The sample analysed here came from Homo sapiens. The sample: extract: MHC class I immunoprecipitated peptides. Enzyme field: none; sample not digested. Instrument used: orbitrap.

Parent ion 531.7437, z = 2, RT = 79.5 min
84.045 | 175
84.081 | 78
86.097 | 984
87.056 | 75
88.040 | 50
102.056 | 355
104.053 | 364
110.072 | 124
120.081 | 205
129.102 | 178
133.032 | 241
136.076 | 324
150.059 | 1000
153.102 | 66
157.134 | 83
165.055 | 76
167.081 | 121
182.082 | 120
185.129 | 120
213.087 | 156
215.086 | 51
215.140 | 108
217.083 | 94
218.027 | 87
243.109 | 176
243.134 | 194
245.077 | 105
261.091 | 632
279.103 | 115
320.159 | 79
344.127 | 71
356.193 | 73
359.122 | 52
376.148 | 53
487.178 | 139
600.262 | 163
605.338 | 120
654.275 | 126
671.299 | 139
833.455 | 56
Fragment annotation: y1 +M 150.06, y2 +E 279.10, b2 +DE 245.08, b3 +N 359.12, b4 +Q 487.18, b5 +L 600.26, b6 +A 671.30, y2-H2O 261.09, b6-NH3 654.28, a1 88.04, a2 217.08, int LA-CO 157.13, int LA 185.13, int LE-CO 215.14, int NQ 243.11, int LE 243.13, int NQL 356.19, imm. E-H2O 84.05, imm. L/I 86.10, imm. N 87.06, imm. E 102.06, imm. M 104.05
Peptide call: DENQLALEM [99%]
PTMs: none
Molecular formula: C43H71N11O18S
Monoisotopic mass: 1061.4699 Da
Error: +2.7 ppm
Matched intensity: 71%
Backbone bonds with an ion: 7 of 8
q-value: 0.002
Protein match: Neprilysin (MME, P08473)
Taxon: Homo sapiens
Observed mass: 1061.473 Da